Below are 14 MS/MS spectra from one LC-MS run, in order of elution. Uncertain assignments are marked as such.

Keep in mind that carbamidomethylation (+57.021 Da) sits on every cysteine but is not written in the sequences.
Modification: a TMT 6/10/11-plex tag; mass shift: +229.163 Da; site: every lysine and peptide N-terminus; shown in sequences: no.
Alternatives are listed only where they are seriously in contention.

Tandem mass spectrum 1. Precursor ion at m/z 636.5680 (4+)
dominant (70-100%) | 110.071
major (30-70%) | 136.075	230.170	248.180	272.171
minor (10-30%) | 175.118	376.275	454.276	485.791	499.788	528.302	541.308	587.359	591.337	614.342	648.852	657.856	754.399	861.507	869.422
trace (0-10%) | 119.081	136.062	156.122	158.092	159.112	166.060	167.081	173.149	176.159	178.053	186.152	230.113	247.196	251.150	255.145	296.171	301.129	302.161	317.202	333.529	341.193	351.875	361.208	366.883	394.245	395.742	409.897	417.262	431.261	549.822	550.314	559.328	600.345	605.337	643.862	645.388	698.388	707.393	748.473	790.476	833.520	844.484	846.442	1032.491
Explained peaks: y1 (175.118), y2 (272.171), b4 (790.476), b4++ (395.742), b5 (861.507), b5++ (431.261), b6++ (499.788), b6+++ (333.529), b7++ (550.314), b8++ (614.342), b8+++ (409.897), b9++ (657.856), b10++ (707.393), b12++ (846.442), y1-NH3 (158.092), y2-NH3 (255.145), y3-H3PO4 (341.193), y4-H3PO4 (454.276), y5-H3PO4 (591.337), y5-H3PO4++ (296.171), y6-H3PO4 (754.399), y7-H3PO4 (869.422), y8-H3PO4 (1032.491), b3-NH3 (645.388), b5-NH3 (844.484), b7-H2O++ (541.308), b8-H2O++ (605.337), b9-H2O++ (648.852), b10-H2O++ (698.388), a5 (833.520), internal TQ (230.113), internal HL (251.150), internal YH (301.129), imm(H) (110.071), imm(Y) (136.075), tag ion (230.170)
Putative IDs:
  RYLQAHTQSVYN[Deamidated]YHLS[Phospho]PR [very likely]
Precursor error: +4.2 ppm

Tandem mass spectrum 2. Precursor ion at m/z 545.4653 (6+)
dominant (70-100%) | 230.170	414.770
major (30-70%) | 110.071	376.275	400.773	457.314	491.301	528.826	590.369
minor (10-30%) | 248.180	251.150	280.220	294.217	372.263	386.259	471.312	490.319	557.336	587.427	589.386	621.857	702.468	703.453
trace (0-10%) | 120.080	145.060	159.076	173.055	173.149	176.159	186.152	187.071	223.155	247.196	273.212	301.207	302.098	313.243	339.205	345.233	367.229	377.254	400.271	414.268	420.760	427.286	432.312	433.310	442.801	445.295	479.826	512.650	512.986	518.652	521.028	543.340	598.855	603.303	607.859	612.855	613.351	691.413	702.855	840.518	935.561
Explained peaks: y1 (376.275), y2 (490.319), y3 (589.386), y4 (702.468), b1 (587.427), b1++ (294.217), b3++ (386.259), b4++ (414.770), b5++ (471.312), b6++ (528.826), b7++ (557.336), b8++ (621.857), b3-H2O++ (377.254), b8-H2O++ (612.855), internal SG (145.060), internal GE-CO (159.076), internal N[Deamidated]G (173.055), internal GE (187.071), internal HL-CO (223.155), internal HL (251.150), internal N[Deamidated]GE (302.098), internal KS-H2O (427.286), internal KS (445.295), imm(H) (110.071), tag ion (230.170), b8-H2O++ isotope (613.351)
Putative IDs:
  KPSGLN[Deamidated]GEAS[Phospho]KSQEM[Oxidation]VHLVNK at M+1 [likely]
  KPSGLNGEAS[Phospho]KSQEM[Oxidation]VHLVN[Deamidated]K at M+1 [long shot]

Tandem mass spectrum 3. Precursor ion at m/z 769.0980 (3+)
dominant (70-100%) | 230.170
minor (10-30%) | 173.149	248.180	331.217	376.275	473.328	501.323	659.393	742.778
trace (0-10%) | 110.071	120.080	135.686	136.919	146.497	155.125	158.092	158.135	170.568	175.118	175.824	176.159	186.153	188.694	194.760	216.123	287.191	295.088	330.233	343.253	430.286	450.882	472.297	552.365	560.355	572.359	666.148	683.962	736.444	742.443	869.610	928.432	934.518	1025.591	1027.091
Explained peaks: y1 (376.275), y2 (473.328), y3 (560.355), y6++ (552.365), b1 (331.217), b2 (430.286), b3 (501.323), b4 (572.359), b5 (659.393), b7 (934.518), p-H3PO4+++ (736.444), imm(F) (120.080), tag ion (230.170)
Putative IDs:
  TVAASFQST[Phospho]SVKSPK [toss-up]
  TVAASFQS[Phospho]TSVKSPK [long shot]
  TVAASFQSTS[Phospho]VKSPK [long shot]
  TVAASFQSTSVKS[Phospho]PK [long shot]
Same sequence; the site is what is uncertain.

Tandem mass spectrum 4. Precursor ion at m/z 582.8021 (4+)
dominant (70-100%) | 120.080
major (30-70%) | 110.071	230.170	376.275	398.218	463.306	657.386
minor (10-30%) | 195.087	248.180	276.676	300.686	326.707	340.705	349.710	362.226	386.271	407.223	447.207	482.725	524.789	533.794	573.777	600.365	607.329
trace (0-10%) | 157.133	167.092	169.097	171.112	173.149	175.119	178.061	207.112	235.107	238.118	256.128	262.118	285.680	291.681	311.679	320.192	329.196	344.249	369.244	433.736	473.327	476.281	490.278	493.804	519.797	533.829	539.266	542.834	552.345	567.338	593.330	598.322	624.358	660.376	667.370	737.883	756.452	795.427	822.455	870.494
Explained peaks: y1 (376.275), y2 (463.306), y3 (600.365), y3++ (300.686), y4 (657.386), y4++ (329.196), y5 (756.452), y6 (870.494), b1 (386.271), b3++ (285.680), b4++ (349.710), b5++ (407.223), y3-H2O++ (291.681), y4-H2O++ (320.192), b3-H2O (552.345), b3-H2O++ (276.676), b4-H2O++ (340.705), b5-H2O (795.427), b5-H2O++ (398.218), b6-H2O++ (433.736), b7-H2O++ (490.278), b8-H3PO4++ (533.794), b8-H2O++ (573.777), b9-H3PO4++ (607.329), b11-H3PO4++ (737.883), internal GH-CO (167.092), internal GH (195.087), internal FN (262.118), imm(H) (110.071), imm(F) (120.080), tag ion (230.170)
Putative IDs:
  RPSQN[Deamidated]AIS[Phospho]FFNVGHSK [very likely]
Precursor error: -1.6 ppm

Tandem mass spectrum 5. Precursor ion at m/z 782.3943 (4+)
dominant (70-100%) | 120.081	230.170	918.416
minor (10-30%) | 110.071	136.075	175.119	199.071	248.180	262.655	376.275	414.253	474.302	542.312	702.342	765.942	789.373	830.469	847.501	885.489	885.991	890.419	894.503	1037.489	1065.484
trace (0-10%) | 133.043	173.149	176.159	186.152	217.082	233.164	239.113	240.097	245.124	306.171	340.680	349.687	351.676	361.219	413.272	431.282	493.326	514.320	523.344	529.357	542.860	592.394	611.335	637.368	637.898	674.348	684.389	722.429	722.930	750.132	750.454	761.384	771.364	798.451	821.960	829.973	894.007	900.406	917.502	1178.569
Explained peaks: y1 (175.119), y3 (361.219), y4 (474.302), y5 (637.368), y6 (750.454), y7 (847.501), b2 (414.253), b3 (542.312), b4 (702.342), b5 (789.373), b6 (918.416), b7 (1065.484), b8 (1178.569), y2-NH3 (245.124), y7-NH3 (830.469), b5-H2O (771.364), b6-H2O (900.406), a3 (514.320), a4 (674.348), a5 (761.384), a6 (890.419), a7 (1037.489), internal SE-H2O (199.071), internal SE (217.082), imm(F) (120.081), imm(C(cam)) (133.043), imm(Y) (136.075), tag ion (230.170)
Putative IDs:
  PSQCSEFIQQSSM[Oxidation]KS[Phospho]PLYLVSR [toss-up]
  PSQCSEFIQQS[Phospho]SM[Oxidation]KSPLYLVSR [long shot]
  PSQCSEFIQQSS[Phospho]M[Oxidation]KSPLYLVSR [long shot]
Same sequence; the site is what is uncertain.

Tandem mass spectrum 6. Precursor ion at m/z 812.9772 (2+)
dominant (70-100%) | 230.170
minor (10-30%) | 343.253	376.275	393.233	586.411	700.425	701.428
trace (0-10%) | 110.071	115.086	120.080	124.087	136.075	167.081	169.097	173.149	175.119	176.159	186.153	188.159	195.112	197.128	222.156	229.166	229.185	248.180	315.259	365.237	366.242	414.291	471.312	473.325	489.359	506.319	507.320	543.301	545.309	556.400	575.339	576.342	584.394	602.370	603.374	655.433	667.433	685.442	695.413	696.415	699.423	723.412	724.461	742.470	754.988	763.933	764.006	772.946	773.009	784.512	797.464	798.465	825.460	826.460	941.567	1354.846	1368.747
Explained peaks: y1 (376.275), y2 (489.359), y3 (586.411), b1 (343.253), b2 (414.291), b3 (471.312), b4 (584.394), b5 (685.442), b6 (784.512), y4-H3PO4 (655.433), y5-H3PO4 (742.470), b5-H2O (667.433), a1 (315.259), a4 (556.400), tag ion (230.170)
Putative IDs:
  LAGLTVSS[Phospho]PLK at M+1 [likely]
  LAGLTVS[Phospho]SPLK at M+1 [long shot]
Same sequence; the site is what is uncertain.

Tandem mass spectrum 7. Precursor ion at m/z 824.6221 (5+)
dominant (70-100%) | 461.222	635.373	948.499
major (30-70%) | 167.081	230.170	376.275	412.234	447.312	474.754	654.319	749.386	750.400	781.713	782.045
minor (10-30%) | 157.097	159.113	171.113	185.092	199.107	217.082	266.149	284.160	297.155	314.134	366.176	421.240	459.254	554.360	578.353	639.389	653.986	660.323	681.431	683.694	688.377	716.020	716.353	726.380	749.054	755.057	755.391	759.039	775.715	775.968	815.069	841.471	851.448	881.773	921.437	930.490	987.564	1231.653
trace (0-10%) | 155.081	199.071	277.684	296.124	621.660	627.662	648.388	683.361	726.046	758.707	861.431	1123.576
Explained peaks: y1 (376.275), y2 (447.312), y3 (578.353), y4 (635.373), y5 (750.400), y6 (851.448), y7 (948.499), y7++ (474.754), y10 (1231.653), b6 (841.471), b6++ (421.240), b8++ (648.388), b16+++ (716.020), b17+++ (758.707), y7-H2O (930.490), b3-H2O (554.360), b3-H2O++ (277.684), b6-H2O++ (412.234), b8-H2O++ (639.389), internal GP (155.081), internal SP-CO (157.097), internal SP-H2O (167.081), internal PT-CO (171.113), internal SP (185.092), internal SE-H2O (199.071), internal PT (199.107), internal SE (217.082), internal VPS-H2O (266.149), internal VPS (284.160), internal PTN[Deamidated]-H2O (296.124), internal PAQ (297.155), internal PTN[Deamidated] (314.134), tag ion (230.170), b16+++ isotope (716.353), b17+++ isotope (759.039)
Putative IDs:
  RVSGPDPKPGS[Phospho]NCSPAQSVLSEVPSVPTN[Deamidated]GMAK [very likely]
Precursor error: -1.1 ppm

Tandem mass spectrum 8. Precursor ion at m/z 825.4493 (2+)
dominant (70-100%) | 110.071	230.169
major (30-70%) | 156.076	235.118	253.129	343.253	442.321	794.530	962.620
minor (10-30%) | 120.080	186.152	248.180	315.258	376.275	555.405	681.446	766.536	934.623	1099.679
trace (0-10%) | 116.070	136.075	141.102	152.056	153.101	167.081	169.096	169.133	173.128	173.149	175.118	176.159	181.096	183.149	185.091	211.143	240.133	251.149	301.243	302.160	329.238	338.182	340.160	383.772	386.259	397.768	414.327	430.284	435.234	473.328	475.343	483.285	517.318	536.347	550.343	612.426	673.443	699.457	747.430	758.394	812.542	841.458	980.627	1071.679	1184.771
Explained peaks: y1 (156.076), y2 (253.129), y3 (340.160), y7 (758.394), b1 (343.253), b2 (442.321), b3 (555.405), b4 (612.426), y2-H2O (235.118), y4-H2O (435.234), b5-H3PO4 (681.446), b6-H3PO4 (794.530), b8-H3PO4 (962.620), b9-H3PO4 (1099.679), b9-H3PO4++ (550.343), a1 (315.258), a2 (414.327), internal PA-CO (141.102), internal SP-H2O (167.081), internal PA (169.096), internal LP-CO (183.149), internal SP (185.091), internal LP (211.143), internal HL (251.149), internal HLS (338.182), imm(H) (110.071), tag ion (230.169)
Putative IDs:
  LVIGS[Phospho]LPAHLSPH [very likely]
Precursor error: -3.9 ppm

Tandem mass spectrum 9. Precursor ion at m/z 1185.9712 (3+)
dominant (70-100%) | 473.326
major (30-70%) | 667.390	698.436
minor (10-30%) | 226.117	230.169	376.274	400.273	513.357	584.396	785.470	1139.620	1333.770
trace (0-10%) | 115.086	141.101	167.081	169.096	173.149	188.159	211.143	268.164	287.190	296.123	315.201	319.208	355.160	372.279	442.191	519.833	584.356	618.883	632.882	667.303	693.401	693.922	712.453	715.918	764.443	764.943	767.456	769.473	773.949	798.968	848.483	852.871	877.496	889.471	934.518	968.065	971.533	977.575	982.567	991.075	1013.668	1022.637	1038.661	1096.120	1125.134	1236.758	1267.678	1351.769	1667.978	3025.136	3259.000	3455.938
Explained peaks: y1 (376.274), y2 (473.326), y4 (698.436), y5 (785.470), y7 (971.533), y9 (1139.620), y11 (1267.678), b1 (287.190), b2 (400.273), b3 (513.357), b4 (584.396), b5 (712.453), b6 (769.473), b8 (1038.661), b8++ (519.833), b10++ (632.882), y3-NH3 (584.356), y5-H2O (767.456), b11-H3PO4 (1333.770), b11-H3PO4++ (667.390), b12-H3PO4++ (715.918), b13-H3PO4++ (764.443), b15-H3PO4++ (848.483), a2 (372.279), internal PA-CO (141.101), internal PA (169.096), internal PL (211.143), internal PQ (226.117), internal GPL (268.164), internal PAGE (355.160), internal ESPQ (442.191), tag ion (230.169), b13-H3PO4++ isotope (764.943)
Putative IDs:
  GLLAQGLRPES[Phospho]PPPAGPLLNGAPAGESPQPK at M+1 [near certain]

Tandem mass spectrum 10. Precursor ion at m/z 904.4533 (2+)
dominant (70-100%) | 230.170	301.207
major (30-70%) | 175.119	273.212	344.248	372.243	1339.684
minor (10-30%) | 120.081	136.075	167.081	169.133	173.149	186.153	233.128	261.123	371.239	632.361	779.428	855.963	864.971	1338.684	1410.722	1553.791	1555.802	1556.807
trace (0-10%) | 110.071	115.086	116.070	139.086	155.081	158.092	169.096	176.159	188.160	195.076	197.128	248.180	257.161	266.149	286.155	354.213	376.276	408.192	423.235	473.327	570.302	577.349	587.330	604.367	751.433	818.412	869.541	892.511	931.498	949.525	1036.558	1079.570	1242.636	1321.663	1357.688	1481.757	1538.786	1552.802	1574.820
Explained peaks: y1 (175.119), y3 (371.239), b1 (301.207), b2 (372.243), b4 (632.361), b5 (779.428), b6 (892.511), b7 (949.525), b8 (1036.558), y1-NH3 (158.092), y2-NH3 (257.161), y3-NH3 (354.213), y5-H3PO4 (587.330), y8-H3PO4 (818.412), y9-H3PO4 (931.498), y12-H3PO4 (1338.684), b11-H3PO4 (1339.684), a1 (273.212), a2 (344.248), a4 (604.367), a5 (751.433), internal AP (169.096), internal PV-CO (169.133), internal PV (197.128), internal PY-CO (233.128), internal PY (261.123), internal PYF (408.192), imm(F) (120.081), imm(Y) (136.075), tag ion (230.170)
Putative IDs:
  AAPYFLGSSFS[Phospho]PVR [very likely]
Precursor error: +0.6 ppm

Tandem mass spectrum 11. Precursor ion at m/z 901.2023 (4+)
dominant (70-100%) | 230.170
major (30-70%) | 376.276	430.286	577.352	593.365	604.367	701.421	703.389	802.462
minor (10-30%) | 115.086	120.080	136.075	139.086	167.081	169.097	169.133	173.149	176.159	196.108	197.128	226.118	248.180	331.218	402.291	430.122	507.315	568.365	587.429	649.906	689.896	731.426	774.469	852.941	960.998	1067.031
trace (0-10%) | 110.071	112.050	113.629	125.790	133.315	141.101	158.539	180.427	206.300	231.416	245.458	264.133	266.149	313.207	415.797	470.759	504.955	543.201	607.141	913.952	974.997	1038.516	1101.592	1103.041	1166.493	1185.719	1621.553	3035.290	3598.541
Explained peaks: y1 (376.276), y2 (507.315), y3 (604.367), y4 (701.421), b8++ (703.389), b11++ (852.941), b14++ (1038.516), b15++ (1067.031), internal PSDNE (543.201), imm(F) (120.080), tag ion (230.170)
Putative IDs:
  SWSEESLKPSDNEQGLPVFSGS[Phospho]PPMK at M+1 [likely]
  SWSEESLKPSDNEQGLPVFS[Phospho]GSPPMK at M+1 [long shot]
Same sequence; the site is what is uncertain.

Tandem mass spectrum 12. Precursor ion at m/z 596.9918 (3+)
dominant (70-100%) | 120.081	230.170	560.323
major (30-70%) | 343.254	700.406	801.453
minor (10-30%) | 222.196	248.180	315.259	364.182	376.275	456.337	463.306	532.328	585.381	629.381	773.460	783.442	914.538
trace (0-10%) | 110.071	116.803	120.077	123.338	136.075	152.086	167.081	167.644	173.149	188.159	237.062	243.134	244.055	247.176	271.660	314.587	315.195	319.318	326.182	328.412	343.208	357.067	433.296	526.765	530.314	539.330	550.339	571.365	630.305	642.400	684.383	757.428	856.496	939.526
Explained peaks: y1 (376.275), y2 (463.306), y3 (630.305), y4++ (364.182), b1 (343.254), b2 (456.337), b3 (585.381), b4 (700.406), b5 (801.453), b6 (914.538), y3-H3PO4 (532.328), y4-H3PO4 (629.381), y4-H3PO4++ (315.195), b5-H2O (783.442), a1 (315.259), a5 (773.460), internal LE (243.134), imm(F) (120.081), tag ion (230.170)
Putative IDs:
  LLEDTLFPS[Phospho]SK at M+1 [near certain]

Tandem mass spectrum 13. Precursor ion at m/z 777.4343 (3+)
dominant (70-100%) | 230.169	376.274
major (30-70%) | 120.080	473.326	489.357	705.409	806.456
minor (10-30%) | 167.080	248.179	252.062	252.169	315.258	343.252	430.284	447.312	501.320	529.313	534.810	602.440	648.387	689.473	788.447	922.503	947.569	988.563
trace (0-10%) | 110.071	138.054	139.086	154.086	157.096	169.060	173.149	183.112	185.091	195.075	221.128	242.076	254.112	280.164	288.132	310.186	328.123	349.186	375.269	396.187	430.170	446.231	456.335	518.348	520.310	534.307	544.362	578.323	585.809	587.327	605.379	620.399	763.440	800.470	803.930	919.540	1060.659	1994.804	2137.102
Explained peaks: y1 (376.274), y2 (489.357), y3 (602.440), y4 (689.473), y7 (947.569), y8 (1060.659), b1 (343.252), b2 (430.284), b3 (501.320), b4 (648.387), b5 (705.409), b6 (806.456), b7 (919.540), b6-H2O (788.447), b8-H3PO4 (988.563), a1 (315.258), a3 (473.326), internal PS-CO (157.096), internal PS-H2O (167.080), internal PS (185.091), imm(F) (120.080), tag ion (230.169)
Putative IDs:
  LSAFGTLS[Phospho]PSLGNSSILK [very likely]
  LSAFGTLSPS[Phospho]LGNSSILK [long shot]
Same sequence; the site is what is uncertain.
Precursor error: +4.7 ppm

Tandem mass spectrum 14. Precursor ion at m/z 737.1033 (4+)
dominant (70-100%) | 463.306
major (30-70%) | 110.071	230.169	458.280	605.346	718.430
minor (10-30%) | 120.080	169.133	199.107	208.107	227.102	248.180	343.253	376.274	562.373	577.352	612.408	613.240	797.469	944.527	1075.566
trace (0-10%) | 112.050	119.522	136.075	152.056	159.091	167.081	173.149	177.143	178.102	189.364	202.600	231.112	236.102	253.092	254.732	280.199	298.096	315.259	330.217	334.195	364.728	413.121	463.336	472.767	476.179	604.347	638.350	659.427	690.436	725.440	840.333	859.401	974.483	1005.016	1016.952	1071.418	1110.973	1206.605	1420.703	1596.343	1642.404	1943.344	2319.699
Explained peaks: y1 (376.274), y2 (463.306), y3 (562.373), y4 (659.427), y4++ (330.217), b1 (343.253), b2 (458.280), b3 (605.346), b4 (718.430), b6 (944.527), b7 (1075.566), b8 (1206.605), b10 (1420.703), b12++ (859.401), y5-H3PO4++ (364.728), b5-H2O (797.469), a1 (315.259), a3 (577.352), a4 (690.436), internal PE-CO (199.107), internal PE (227.102), internal DH (253.092), internal HC (298.096), internal DHC (413.121), imm(H) (110.071), imm(F) (120.080), tag ion (230.169)
Putative IDs:
  LDFLPEMMVDHCSLNSS[Phospho]PVSK at M+1 [very likely]

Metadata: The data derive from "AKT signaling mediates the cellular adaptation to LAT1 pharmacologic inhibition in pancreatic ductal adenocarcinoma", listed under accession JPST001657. Sample: Homo sapiens. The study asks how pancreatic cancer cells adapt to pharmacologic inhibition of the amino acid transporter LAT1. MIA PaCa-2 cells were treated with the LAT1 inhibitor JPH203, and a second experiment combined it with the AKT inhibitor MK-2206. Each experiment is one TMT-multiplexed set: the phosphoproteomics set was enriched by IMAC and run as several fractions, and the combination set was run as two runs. Peptides were produced with trypsin as the protease. Measured on Q Exactive.